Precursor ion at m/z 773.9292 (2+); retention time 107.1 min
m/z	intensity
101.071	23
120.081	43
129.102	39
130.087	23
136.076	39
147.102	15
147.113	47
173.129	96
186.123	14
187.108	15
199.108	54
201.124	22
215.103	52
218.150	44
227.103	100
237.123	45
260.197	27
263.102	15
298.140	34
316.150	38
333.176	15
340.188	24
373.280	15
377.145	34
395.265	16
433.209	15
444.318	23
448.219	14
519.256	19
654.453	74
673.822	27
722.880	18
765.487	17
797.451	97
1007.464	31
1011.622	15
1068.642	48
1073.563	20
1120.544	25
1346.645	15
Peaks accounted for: {"imm Q": 101.071, "y1-H2O": 129.102, "y1-NH3": 130.087, "imm Y": 136.076, "y1": 147.113, "a2": 187.108, "b2": 215.103, "y2": 260.197, "b3-H2O": 298.140, "b3": 316.150, "y3": 373.280, "int PIAL": 395.265, "y4": 444.318, "y6": 654.453, "y7-NH3": 765.487, "y9": 1011.622, "y10": 1068.642}
Possible identities:
#1 VDTYGTQQPIALLK 0.99
Calculated monoisotopic mass: 1545.8403 Da
Intensity explained: 40%
Backbone bonds with an ion: 9 of 13
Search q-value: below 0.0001
Observed mass: 1545.844 Da
Stretches of unproven order: V1-D2, T6-Q8, P9-I10

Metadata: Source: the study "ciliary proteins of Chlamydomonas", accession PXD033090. The sample was obtained from Chlamydomonas reinhardtii. Recorded for this sample: strain: 21gr (CC-1690, mt+); genotype: wild type; material: cilia. The proteins underwent trypsin digestion. Mass spectrometer Q Exactive HF, fragmentation HCD.